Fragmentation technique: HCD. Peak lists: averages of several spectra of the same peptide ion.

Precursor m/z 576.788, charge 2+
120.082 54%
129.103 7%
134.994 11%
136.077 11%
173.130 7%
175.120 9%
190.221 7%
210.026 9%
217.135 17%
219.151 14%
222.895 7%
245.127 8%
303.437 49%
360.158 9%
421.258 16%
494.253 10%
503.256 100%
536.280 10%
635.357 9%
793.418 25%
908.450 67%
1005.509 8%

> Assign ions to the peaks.
y9²⁺ at 503.256; y8 at 908.450; immonium F at 120.082; y7 at 793.418; a2 at 217.135; y3 at 421.258; y4 at 536.280; y9-H2O²⁺ at 494.253; y1 at 175.120; y5 at 635.357; b3 at 360.158; b2 at 245.127; y9 at 1005.509

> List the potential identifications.
- FPN(deam)GTVDVFR | 0.99

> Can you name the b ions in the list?
b2 and b3.

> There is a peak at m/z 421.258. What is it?
The annotation at m/z 421.258 is y3, which stands for the last 3 residues (VFR), charge 1+.

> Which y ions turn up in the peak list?
y1, y3, y4, y5, y7, y8 and y9.

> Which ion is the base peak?
The peak at m/z 503.256 is assigned to y9²⁺, which represents the last 9 residues (PNGTVDVFR), charge 2+.